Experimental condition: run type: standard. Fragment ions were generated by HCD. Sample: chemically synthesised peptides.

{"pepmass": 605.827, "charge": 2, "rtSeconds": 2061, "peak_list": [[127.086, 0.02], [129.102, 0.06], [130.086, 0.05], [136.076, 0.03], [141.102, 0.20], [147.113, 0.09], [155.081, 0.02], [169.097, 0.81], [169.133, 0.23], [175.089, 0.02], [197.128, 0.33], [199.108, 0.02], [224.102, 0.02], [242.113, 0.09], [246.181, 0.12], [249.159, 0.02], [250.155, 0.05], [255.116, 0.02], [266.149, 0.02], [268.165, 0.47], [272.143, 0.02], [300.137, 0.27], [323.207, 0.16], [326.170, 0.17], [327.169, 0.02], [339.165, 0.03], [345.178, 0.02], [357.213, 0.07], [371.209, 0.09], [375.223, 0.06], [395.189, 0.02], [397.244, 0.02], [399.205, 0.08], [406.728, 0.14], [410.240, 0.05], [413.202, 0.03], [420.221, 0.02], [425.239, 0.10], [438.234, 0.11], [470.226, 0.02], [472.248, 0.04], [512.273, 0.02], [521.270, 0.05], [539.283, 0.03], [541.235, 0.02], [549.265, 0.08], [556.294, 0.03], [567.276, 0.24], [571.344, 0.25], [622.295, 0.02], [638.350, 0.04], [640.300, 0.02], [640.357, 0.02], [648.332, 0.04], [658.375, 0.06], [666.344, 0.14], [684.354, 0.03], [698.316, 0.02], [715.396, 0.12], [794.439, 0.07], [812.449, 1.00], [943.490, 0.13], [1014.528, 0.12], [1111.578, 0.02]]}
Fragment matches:
mz,ion
147.11,y1
246.18,y2
375.22,y3
571.34,y5
658.38,y6
715.40,y7
812.45,y8
406.73,y8 2+
943.49,y9
472.25,y9 2+
1014.53,y10
1111.58,y11
556.29,y11 2+
197.13,b2
268.17,b3
399.21,b4
129.10,y1-H2O
130.09,y1-NH3
357.21,y3-H2O
794.44,y8-H2O
250.16,b3-H2O
622.30,b7-H2O
169.13,a2
371.21,a4
127.09,internal-PG-CO
141.10,internal-PA-CO
155.08,internal-PG
169.10,internal-PA
224.10,internal-PGS-H2O
242.11,internal-PGS
300.14,internal-PAM
326.17,internal-PVE
339.17,internal-PGSP
413.20,internal-SPVE
425.24,internal-PVEV
438.23,internal-PGSPV
567.28,internal-PGSPVE
Peptide: VPAMPGSPVEVK
Estimated probability: 0.99
Mods: none
Chemical formula: C54H91N13O16S